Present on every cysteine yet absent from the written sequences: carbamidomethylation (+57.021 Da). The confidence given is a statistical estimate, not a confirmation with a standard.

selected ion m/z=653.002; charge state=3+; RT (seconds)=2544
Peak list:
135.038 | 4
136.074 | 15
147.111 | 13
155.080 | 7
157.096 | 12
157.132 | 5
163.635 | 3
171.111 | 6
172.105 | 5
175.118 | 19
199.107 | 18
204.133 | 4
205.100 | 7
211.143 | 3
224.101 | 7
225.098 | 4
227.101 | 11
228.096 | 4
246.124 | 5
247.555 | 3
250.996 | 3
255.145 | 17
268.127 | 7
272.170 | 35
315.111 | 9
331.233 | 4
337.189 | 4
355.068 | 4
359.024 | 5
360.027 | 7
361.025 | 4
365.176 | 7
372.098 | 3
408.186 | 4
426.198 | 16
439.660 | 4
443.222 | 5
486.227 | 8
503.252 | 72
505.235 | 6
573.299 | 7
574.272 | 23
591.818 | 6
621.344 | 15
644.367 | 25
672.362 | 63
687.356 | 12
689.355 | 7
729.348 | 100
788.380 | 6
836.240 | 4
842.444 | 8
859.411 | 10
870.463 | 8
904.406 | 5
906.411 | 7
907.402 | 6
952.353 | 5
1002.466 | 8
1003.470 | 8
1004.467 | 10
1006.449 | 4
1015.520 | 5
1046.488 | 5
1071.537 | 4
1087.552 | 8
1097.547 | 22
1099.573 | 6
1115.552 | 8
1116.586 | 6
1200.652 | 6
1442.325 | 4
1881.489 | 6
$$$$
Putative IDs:
1. RLESSVPTSGTLPEPGSSR (fairly high, 90%)
PTMs: none
Chemical formula: C81H137N25O31
Calculated monoisotopic mass: 1955.9912 Da
Share of listed intensity explained: 50%
Bond coverage: 7 of 18
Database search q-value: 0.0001
From protein: Uncharacterized protein (NITMOv2_4758, A0A0K2GKH1)
Observed mass: 1955.984 Da
Labelled peaks:
155.08: PG internal
171.11: PT-CO internal
175.12: y1
199.11: PT internal
211.14: LP internal
227.10: PE internal
365.18: y7++
486.23: y5-NH3
503.25: y5
573.30: b5
644.37: a6
672.36: b6
729.35: y7
842.44: y8
870.46: b8
1087.55: y11
1097.55: b11-H2O
1115.55: b11

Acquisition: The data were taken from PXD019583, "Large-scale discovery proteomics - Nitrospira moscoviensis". The sample under study is from Nitrospira moscoviensis. The sample: run type: fraction series; strain: M-1; genome: NZ_CP011801.1; material: cells; medium: NOB mineral salts medium with nitrite; setting: membrane bioreactor, steady state; extract: soluble protein fraction, high pH reversed-phase fractionated; fraction: high pH fraction 4. Proteolysis: trypsin. What were the spectra measured on? Q Exactive.